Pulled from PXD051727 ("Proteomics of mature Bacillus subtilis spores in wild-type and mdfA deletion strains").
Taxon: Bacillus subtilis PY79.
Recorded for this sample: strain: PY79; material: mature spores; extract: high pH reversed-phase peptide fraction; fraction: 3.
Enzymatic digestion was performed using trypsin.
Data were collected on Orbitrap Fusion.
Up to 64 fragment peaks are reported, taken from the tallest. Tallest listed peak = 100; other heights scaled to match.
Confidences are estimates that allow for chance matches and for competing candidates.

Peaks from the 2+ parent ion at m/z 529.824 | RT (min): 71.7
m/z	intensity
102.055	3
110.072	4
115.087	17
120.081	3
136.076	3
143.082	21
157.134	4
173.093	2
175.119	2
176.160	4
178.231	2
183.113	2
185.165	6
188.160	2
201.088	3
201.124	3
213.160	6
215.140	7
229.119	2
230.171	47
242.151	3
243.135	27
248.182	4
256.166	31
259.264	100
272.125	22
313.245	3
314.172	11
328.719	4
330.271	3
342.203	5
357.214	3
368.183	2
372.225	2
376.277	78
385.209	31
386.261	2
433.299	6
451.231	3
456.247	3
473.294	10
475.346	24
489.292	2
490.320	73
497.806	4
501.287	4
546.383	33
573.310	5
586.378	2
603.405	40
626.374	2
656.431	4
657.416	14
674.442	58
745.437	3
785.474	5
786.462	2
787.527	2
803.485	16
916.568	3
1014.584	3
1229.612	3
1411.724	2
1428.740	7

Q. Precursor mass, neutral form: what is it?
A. Result 1057.633 Da; calc: (m/z − 1.00728) × 2.

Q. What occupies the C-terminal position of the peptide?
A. Lysine, i.e. K.

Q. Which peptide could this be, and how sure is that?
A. GVVEAVAGK[TMT6plex] [99%]

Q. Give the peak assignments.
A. 102.055 (Imm-E), 230.171 (whole tag), 242.151 (int AVA), 256.166 (b3+), 357.214 (a4+), 376.277 (y1+), 385.209 (b4+), 433.299 (y2+), 456.247 (b5+), 586.378 (y4-NH3+), 603.405 (y4+), 657.416 (y5-NH3+), 674.442 (y5+), 785.474 (y6-H2O+), 786.462 (y6-NH3+), 803.485 (y6+)